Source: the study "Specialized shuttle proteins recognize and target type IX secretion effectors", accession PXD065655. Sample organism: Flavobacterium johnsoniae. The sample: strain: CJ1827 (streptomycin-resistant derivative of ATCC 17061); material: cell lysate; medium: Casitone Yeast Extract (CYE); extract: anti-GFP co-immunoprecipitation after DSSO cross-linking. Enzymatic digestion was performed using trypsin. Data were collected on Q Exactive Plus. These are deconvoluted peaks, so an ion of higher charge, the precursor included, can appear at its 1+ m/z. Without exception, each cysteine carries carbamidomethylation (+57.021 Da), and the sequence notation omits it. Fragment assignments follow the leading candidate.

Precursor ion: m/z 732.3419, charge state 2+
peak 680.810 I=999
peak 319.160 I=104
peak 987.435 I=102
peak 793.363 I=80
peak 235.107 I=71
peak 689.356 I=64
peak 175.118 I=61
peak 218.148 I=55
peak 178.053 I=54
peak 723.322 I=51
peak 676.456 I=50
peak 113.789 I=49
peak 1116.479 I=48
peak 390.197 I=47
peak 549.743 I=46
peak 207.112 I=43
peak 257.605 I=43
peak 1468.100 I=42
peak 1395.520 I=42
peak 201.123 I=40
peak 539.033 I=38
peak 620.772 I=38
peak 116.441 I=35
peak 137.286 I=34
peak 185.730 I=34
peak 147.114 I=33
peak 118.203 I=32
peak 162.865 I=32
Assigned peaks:
m/z 987.44: y10
m/z 793.36: y8
m/z 235.11: b2
m/z 218.15: y2
m/z 723.32: precursor-H2O²⁺
m/z 1116.48: y11
m/z 549.74: y11-H2O²⁺
m/z 207.11: a2
m/z 201.12: y2-NH3
m/z 147.11: y1
Ranked matches:
1. FSIEGHTDNTGSAK, 90%
Modifications: none
Calculated monoisotopic mass: 1462.6688 Da
Precursor error: +0.3 ppm
Explained intensity: 24%
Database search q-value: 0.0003
Source protein: Thrombospondin type 3 repeat-containing protein (SAMN05444388_109118, A0A1M5S404)
Observed mass: 1462.669 Da
Order not fixed by the main ion series: F1-S2, G5-H6, T7-S12